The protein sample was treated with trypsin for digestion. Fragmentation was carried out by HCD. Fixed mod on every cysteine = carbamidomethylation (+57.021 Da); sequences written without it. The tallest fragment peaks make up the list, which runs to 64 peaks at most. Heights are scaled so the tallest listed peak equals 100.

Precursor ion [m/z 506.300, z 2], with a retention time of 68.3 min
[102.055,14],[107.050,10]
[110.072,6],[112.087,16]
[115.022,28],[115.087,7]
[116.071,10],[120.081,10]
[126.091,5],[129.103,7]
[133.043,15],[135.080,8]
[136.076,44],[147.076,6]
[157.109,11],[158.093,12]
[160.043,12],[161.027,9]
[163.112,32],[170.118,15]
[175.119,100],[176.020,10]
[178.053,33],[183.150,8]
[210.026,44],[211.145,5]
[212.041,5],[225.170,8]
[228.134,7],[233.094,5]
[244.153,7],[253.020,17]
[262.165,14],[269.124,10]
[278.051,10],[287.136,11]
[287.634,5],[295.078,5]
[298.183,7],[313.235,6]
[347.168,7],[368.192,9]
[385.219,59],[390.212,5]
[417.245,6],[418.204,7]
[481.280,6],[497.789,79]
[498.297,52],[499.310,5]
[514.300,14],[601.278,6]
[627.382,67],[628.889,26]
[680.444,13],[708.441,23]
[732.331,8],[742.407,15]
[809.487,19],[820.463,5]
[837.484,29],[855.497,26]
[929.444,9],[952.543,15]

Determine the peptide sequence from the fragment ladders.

The precursor's neutral mass is 1010.585 Da, given m/z 506.300 and charge 2+.

From the C-terminus, the y series, with water plus one proton (19.018) as its origin:
y1 175.119: +156.101 = R
y3 417.245: +242.126 = possibly E + L/I, or K + N
y4 514.300: +97.055 = P
y5 627.382: +113.082 = L/I
y6 742.407: +115.025 = D
y7 855.497: +113.090 = L/I
Gap from the last y ion to MH+: 156.10 = R

b series from the N-terminal end, starting value H+ (1.007):
b ion 385.219: +384.212 = a gap of unknown composition
b ion 498.297: +113.078 = L/I
b ion 708.441: +210.144 = possibly L/I + P
b ion 837.484: +129.043 = E
How far from the last b ion to MH+ minus water? 156.10 = R

Given the precursor mass, the b ion at 708.441 and the y ion at 417.245 break bonds that are 113.09 apart: L/I

The peptide RLDLPIER is the match, with a theoretical mass of 1010.587 Da. Telling L from I takes more than these masses.

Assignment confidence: confident
What each peak is: 175.119: y1, 497.789: precursor-NH3^2+, 627.382: y5, 385.219: b3, 498.297: b4, 837.484: b7, 855.497: y7, 708.441: b6, 809.487: a7, 112.087: Imm-R-NH3, 742.407: y6, 514.300: y4, 102.055: Imm-E, 680.444: a6, 158.093: y1-NH3, 157.109: y1-H2O, 287.136: y2-NH3, 368.192: b3-NH3, 183.150: internal LP-CO, 298.183: b5^2+, 481.280: b4-NH3, 417.245: y3, 211.145: internal LP, 820.463: b7-NH3